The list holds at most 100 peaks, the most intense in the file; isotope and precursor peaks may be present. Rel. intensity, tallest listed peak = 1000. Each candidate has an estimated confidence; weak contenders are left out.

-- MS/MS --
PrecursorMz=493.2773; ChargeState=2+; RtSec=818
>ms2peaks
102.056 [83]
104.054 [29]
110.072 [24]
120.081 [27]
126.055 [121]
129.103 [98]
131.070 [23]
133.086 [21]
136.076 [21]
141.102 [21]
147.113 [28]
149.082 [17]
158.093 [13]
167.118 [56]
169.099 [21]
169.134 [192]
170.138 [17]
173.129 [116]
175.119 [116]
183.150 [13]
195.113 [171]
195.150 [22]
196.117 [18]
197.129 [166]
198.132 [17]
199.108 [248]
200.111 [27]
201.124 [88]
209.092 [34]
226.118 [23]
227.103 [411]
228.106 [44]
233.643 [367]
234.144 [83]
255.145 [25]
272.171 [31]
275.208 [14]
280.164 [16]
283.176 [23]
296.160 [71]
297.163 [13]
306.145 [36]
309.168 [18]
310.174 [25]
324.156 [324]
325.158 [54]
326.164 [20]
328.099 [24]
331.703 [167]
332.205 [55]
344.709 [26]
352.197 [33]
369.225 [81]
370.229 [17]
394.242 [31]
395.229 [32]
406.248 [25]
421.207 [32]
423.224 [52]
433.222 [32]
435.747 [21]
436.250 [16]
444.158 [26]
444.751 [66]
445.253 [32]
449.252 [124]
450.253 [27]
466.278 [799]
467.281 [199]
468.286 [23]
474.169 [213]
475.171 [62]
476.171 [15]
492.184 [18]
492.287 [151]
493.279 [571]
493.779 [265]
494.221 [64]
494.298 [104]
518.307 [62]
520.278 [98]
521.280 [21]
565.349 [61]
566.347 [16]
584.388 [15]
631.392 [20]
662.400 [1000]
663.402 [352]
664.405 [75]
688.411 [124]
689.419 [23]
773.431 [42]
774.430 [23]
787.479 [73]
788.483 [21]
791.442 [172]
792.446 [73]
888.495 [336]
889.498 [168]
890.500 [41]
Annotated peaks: 175.12 [y1], 272.17 [y2], 369.23 [y3], 466.28 [y4], 233.64 [y4 2+], 565.35 [y5], 283.18 [y5 2+], 662.40 [y6], 331.70 [y6 2+], 791.44 [y7], 888.50 [y8], 444.75 [y8 2+], 195.11 [b2], 324.16 [b3], 421.21 [b4], 520.28 [b5], 158.09 [y1-NH3], 255.15 [y2-NH3], 352.20 [y3-NH3], 449.25 [y4-NH3], 773.43 [y7-H2O], 435.75 [y8-H2O 2+], 306.15 [b3-H2O], 167.12 [a2], 296.16 [a3], 493.28 [p 2+], 169.13 [internal PV-CO], 197.13 [internal PV], 199.11 [internal PE-CO], 209.09 [internal PE-H2O], 227.10 [internal PE], 423.22 [internal PEPV], 102.06 [imm E], 170.14 [internal PV-CO M+1], 196.12 [b2 M+1], 198.13 [internal PV M+1], 200.11 [internal PE-CO M+1], 228.11 [internal PE M+1], 234.14 [y4 2+ M+1], 297.16 [a3 M+1], 325.16 [b3 M+1], 326.16 [b3 M+2], 332.21 [y6 2+ M+1], 370.23 [y3 M+1], 436.25 [y8-H2O 2+ M+1], 445.25 [y8 2+ M+1], 450.25 [y4-NH3 M+1], 467.28 [y4 M+1], 468.29 [y4 M+2], 493.78 [p 2+ M+1], 521.28 [b5 M+1], 566.35 [y5 M+1], 663.40 [y6 M+1], 664.41 [y6 M+2], 774.43 [y7-H2O M+1], 792.45 [y7 M+1], 889.50 [y8 M+1], 890.50 [y8 M+2]
Candidate: PPEPVPPPR, 99%
Modifications: none
Molecular formula: C46H72N12O12
Monoisotopic mass: 984.5393 Da
Precursor mass error: +0.8 ppm
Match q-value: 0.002
Specificity: one end was not made by the enzyme
Order taken from the database: none

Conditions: The study's record names Homo sapiens and Mus musculus. Conditions of this sample: strain: SH-SY5Y; material: SH-SY5Y cells differentiated into neurons; genotype: SACS knockout; treatment: anti-sacsin immunoprecipitation; extract: sacsin immunoprecipitation eluate; method: Q Exactive HF. The protein sample was treated with trypsin for digestion. Note that fragmentation was by HCD.